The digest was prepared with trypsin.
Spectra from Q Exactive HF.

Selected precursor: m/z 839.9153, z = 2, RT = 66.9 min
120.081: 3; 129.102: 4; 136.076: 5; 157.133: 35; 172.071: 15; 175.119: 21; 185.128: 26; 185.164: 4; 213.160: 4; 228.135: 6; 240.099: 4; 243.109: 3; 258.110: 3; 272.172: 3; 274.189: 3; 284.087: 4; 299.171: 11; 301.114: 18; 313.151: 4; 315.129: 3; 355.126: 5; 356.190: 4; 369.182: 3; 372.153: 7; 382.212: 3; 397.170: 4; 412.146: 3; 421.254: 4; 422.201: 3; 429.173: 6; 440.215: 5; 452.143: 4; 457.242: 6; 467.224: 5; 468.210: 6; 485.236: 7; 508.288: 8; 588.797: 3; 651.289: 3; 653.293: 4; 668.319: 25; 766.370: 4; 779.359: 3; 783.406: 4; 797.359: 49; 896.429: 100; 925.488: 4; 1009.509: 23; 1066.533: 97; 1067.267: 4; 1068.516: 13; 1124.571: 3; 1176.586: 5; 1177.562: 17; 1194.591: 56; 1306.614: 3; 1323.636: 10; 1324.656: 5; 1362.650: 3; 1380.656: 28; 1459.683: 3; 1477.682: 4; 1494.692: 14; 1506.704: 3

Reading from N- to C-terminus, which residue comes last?
Arginine, i.e. R.

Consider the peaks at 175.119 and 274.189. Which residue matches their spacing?
The residue mass of valine (V) is 99.068, which matches the gap of 99.070.

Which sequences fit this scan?
ALNGEQGIVEC(+57.02)SFVR
Estimated confidence: 99%

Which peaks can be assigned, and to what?
mz,ion
175.119,y1
274.189,y2
421.254,y3
508.288,y4
668.319,y5
797.359,y6
896.429,y7
1009.509,y8
1066.533,y9
1194.591,y10
1323.636,y11
1380.656,y12
1494.692,y13
185.128,b2
299.171,b3
356.190,b4
485.236,b5
783.406,b8
651.289,y5-NH3
779.359,y6-H2O
1176.586,y10-H2O
1177.562,y10-NH3
588.797,y10-H2O++
1306.614,y11-NH3
1362.650,y12-H2O
1477.682,y13-NH3
467.224,b5-H2O
468.210,b5-NH3
653.293,b7-NH3
766.370,b8-NH3
157.133,a2
457.242,a5
172.071,internal-NG
185.164,internal-IV-CO
213.160,internal-IV
228.135,internal-LN
240.099,internal-EQ-H2O
258.110,internal-EQ
301.114,internal-NGE
315.129,internal-GEQ
372.153,internal-GEQG
429.173,internal-NGEQ
120.081,Imm-F

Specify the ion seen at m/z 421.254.
The ion y3 gives the peak at m/z 421.254; it corresponds to the last 3 residues (FVR), charge 1+.

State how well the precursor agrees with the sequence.
theoretical_mz=839.9145; error=+0.9 ppm.